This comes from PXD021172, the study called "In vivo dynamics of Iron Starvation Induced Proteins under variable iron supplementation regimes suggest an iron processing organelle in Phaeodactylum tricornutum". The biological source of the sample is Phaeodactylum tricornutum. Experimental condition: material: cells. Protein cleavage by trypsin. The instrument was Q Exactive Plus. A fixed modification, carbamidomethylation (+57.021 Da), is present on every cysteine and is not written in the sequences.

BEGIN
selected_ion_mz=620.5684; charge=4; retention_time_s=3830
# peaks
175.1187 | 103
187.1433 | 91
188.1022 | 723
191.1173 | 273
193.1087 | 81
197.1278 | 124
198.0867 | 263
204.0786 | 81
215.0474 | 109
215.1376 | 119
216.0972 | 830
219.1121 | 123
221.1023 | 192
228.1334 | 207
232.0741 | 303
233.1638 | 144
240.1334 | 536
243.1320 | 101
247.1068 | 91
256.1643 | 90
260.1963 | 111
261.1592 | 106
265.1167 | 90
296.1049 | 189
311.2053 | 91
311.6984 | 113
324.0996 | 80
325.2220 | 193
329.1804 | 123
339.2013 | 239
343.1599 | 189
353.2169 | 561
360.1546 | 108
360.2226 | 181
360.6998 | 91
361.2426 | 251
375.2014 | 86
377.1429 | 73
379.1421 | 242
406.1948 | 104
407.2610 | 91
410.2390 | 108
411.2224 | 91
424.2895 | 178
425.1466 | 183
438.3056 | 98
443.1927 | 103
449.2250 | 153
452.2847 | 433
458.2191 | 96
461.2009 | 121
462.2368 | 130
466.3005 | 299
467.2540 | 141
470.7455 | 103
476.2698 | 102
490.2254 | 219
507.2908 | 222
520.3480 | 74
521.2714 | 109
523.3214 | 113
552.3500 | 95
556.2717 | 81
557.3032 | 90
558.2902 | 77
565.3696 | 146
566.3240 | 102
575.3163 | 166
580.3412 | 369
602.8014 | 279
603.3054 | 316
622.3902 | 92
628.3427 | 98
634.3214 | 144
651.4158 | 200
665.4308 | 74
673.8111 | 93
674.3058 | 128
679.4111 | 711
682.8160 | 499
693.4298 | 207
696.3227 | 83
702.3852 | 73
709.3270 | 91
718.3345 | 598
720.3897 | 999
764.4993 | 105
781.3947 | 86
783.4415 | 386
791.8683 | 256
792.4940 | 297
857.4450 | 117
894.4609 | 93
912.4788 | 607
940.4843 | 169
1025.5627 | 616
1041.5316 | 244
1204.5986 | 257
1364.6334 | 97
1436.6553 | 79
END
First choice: not identified
Precursor neutral mass: 2478.244 Da